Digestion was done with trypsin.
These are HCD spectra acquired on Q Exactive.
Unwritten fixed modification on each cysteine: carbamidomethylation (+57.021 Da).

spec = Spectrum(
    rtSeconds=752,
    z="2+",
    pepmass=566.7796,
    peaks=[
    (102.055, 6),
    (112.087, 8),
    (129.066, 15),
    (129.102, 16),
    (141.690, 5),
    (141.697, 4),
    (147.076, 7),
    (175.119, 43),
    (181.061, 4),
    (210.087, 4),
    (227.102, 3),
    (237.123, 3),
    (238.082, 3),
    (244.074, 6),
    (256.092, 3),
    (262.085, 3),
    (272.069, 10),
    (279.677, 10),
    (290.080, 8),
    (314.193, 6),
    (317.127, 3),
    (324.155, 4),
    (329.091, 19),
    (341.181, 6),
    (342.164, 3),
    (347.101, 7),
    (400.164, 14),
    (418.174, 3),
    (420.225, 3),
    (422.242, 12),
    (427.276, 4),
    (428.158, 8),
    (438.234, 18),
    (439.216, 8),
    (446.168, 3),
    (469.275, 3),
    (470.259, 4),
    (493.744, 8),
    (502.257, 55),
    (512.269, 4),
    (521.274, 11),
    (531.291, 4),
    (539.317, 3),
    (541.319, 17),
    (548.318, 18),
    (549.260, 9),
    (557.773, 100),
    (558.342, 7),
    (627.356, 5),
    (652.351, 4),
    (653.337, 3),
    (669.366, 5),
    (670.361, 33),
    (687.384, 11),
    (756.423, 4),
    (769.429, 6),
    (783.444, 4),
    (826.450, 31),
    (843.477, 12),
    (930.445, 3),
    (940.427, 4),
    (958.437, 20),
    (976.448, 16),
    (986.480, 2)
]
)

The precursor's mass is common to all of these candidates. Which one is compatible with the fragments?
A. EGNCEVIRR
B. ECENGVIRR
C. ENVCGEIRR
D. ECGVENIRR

Answer: D

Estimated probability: 0.99
Explained peaks:
- a1, 102.06
- R-NH3 immonium, 112.09
- y1, 175.12
- a2, 262.09
- b2-H2O, 272.07
- y4++, 279.68
- b2, 290.08
- y2-NH3, 314.19
- CGV internal, 317.13
- b3-H2O, 329.09
- b3, 347.10
- a4, 418.17
- y7++, 422.24
- y3-NH3, 427.28
- b4-H2O, 428.16
- b4, 446.17
- y8-NH3++, 493.74
- y8++, 502.26
- y4-NH3, 541.32
- parent-H2O++, 557.77
- y4, 558.34
- y5-NH3, 670.36
- y5, 687.38
- y6-NH3, 769.43
- y7-NH3, 826.45
- y7, 843.48
- a8, 930.45
- b8-H2O, 940.43
- b8, 958.44
- y8-NH3, 986.48